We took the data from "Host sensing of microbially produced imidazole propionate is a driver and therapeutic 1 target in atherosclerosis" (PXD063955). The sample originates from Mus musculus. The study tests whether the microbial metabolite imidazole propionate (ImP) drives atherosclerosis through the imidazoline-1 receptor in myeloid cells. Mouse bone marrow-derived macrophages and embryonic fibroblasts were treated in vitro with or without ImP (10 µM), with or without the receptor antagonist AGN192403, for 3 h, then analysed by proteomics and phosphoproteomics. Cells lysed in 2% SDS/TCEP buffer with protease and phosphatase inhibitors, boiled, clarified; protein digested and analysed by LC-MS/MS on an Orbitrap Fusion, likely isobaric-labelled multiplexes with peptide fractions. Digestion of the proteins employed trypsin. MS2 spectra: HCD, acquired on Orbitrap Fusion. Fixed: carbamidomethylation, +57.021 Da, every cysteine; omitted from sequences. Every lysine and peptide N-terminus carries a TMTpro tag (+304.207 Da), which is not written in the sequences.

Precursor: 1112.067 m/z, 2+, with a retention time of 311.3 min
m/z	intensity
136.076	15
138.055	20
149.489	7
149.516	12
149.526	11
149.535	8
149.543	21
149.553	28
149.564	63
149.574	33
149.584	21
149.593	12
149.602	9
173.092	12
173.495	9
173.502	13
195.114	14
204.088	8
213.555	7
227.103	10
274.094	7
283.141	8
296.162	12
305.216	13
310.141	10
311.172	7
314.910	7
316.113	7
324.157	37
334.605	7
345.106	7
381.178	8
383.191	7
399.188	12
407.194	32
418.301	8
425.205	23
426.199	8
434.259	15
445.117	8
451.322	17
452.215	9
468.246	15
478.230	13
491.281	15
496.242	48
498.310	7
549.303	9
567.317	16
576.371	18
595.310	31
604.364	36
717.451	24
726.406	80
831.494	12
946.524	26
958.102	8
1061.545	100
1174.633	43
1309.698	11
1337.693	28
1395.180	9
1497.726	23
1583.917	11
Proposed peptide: EGILNDDIYCPPETAVL (prob. 0.99)
Molecular formula: C92[13C]7H156N20[15N]2O33S
Monoisotopic mass: 2222.1101 Da
Bonds covered: 10 of 16
Protein's organism: Mus musculus
Neutral mass: 2222.119 Da
Peptide ends: one end was not made by the enzyme
Fragment matches: 136.076 imm. Y, 305.216 cleaved tag, 324.157 internal PPE, 345.106 internal NDD, 399.188 internal PETA, 425.205 internal PPET, 434.259 b1, 491.281 b2, 496.242 internal PPETA, 576.371 a3, 595.310 internal PPETAV, 604.364 b3, 717.451 b4, 726.406 y7, 831.494 b5, 946.524 b6, 1061.545 b7, 1174.633 b8, 1309.698 a9, 1337.693 b9, 1497.726 b10